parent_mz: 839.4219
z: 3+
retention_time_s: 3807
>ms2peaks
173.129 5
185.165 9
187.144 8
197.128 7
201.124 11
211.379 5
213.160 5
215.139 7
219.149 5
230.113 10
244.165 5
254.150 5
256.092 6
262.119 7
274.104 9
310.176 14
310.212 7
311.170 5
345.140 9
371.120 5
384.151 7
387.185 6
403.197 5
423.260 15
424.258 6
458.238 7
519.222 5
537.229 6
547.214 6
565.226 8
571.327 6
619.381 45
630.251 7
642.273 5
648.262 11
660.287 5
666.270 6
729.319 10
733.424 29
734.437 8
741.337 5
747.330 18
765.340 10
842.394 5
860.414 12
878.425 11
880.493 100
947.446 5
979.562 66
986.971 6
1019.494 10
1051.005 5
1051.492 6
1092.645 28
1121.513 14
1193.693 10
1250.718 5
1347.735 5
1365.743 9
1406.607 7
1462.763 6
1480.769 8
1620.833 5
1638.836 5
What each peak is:
internal TV-CO	173.129
internal VL-CO	185.165
internal TL-CO	187.144
internal PV	197.128
internal TV	201.124
internal VL	213.160
internal TL	215.139
b3	230.113
internal SAD-H2O	256.092
internal FN	262.119
internal SAD	274.104
y2	310.176
internal PVL	310.212
internal NPV	311.170
b4	345.140
b5-H2O	384.151
internal LSAD	387.185
y3	423.260
internal NPVL	424.258
internal VFNP	458.238
a6	537.229
b6-H2O	547.214
b6	565.226
y5	619.381
b7-H2O	648.262
b7	666.270
y6	733.424
b8-H2O	747.330
b8	765.340
b9-H2O	860.414
b9	878.425
y7	880.493
b10-H2O	947.446
y8	979.562
y9	1092.645
y10	1193.693
y11	1250.718
y12-H2O	1347.735
y12	1365.743
b15-H2O	1406.607
y13-H2O	1462.763
y13	1480.769
y15-H2O	1620.833
y15	1638.836
Candidate: SAADGYTVLSADN(+0.98)GTLVFNPVLYK
Match confidence: 98%
Mods: deamidation on N13 | Molecular formula: C114H174N26O38 | Precursor error: -1.7 ppm | Matched intensity: 82% | Bond coverage: 17 of 23 | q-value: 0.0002 | Measured neutral mass: 2515.244 Da | Residues the ladder does not order: S1-A3, G5-Y6, S10-A11, P20-V21, Y23-K24

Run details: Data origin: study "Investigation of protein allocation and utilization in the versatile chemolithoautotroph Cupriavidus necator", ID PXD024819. The sample was prepared from Cupriavidus necator H16. The sample: strain: H16 (DSM 428); genome: GCA_000009285.2; material: whole cells; setting: chemostat steady state; medium: minimal medium, ammonium limitation (fructose carbon source); dilution rate: 0.20 per hour. Proteolytic enzyme: trypsin. The peptide ions were fragmented by HCD; the mass spectrometer was Q Exactive HF.